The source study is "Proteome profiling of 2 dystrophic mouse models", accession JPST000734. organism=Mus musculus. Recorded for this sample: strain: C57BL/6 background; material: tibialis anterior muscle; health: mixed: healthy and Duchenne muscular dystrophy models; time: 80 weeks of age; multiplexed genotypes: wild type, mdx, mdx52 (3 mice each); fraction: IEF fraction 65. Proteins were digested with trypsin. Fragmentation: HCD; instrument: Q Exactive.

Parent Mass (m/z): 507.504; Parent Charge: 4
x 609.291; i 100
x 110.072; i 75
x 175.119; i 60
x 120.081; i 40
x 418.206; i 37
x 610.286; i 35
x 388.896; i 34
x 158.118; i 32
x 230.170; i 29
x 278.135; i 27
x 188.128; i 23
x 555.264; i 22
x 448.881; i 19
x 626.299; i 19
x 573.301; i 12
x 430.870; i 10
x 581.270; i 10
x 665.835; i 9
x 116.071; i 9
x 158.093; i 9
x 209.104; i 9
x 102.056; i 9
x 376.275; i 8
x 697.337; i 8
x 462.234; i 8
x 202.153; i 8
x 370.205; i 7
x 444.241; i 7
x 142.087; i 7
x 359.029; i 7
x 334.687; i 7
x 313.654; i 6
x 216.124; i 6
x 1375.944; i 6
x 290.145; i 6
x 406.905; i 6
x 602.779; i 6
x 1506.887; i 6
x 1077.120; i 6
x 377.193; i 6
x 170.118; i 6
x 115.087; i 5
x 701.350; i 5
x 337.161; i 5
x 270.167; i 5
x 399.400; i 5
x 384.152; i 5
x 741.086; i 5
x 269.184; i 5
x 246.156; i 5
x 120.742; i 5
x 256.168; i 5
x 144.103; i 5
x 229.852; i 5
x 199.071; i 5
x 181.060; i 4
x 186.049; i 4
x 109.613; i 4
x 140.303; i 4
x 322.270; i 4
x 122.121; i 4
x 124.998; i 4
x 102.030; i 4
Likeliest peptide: (+229.16)-RH(+15.99)EAFESDLAAHQDR
Assignment confidence: likely
Fragment annotation:
x 609.291; i 100; id b8++
x 110.072; i 75; id imm H
x 175.119; i 60; id y1
x 120.081; i 40; id imm F
x 418.206; i 37; id y3
x 610.286; i 35; id unknown
x 388.896; i 34; id unknown
x 158.118; i 32; id unknown
x 230.170; i 29; id cleaved tag
x 278.135; i 27; id y4++
x 188.128; i 23; id unknown
x 555.264; i 22; id y4
x 448.881; i 19; id unknown
x 626.299; i 19; id y5
x 573.301; i 12; id unknown
x 430.870; i 10; id unknown
x 581.270; i 10; id unknown
x 665.835; i 9; id b9++
x 116.071; i 9; id unknown
x 158.093; i 9; id y1-NH3
x 209.104; i 9; id AH internal
x 102.056; i 9; id imm E
x 376.275; i 8; id unknown
x 697.337; i 8; id y6
x 462.234; i 8; id unknown
x 202.153; i 8; id unknown
x 370.205; i 7; id b4++
x 444.241; i 7; id unknown
x 142.087; i 7; id unknown
x 359.029; i 7; id unknown
x 334.687; i 7; id b3++
x 313.654; i 6; id y5++
x 216.124; i 6; id unknown
x 1375.944; i 6; id unknown
x 290.145; i 6; id y2
x 406.905; i 6; id unknown
x 602.779; i 6; id unknown
x 1506.887; i 6; id unknown
x 1077.120; i 6; id unknown
x 377.193; i 6; id unknown
x 170.118; i 6; id unknown
x 115.087; i 5; id unknown
x 701.350; i 5; id b10++
x 337.161; i 5; id AHQ internal
x 270.167; i 5; id b2++
x 399.400; i 5; id unknown
x 384.152; i 5; id unknown
x 741.086; i 5; id unknown
x 269.184; i 5; id unknown
x 246.156; i 5; id unknown
x 120.742; i 5; id unknown
x 256.168; i 5; id unknown
x 144.103; i 5; id unknown
x 229.852; i 5; id unknown
x 199.071; i 5; id unknown
x 181.060; i 4; id unknown
x 186.049; i 4; id unknown
x 109.613; i 4; id unknown
x 140.303; i 4; id unknown
x 322.270; i 4; id unknown
x 122.121; i 4; id unknown
x 124.998; i 4; id unknown
x 102.030; i 4; id unknown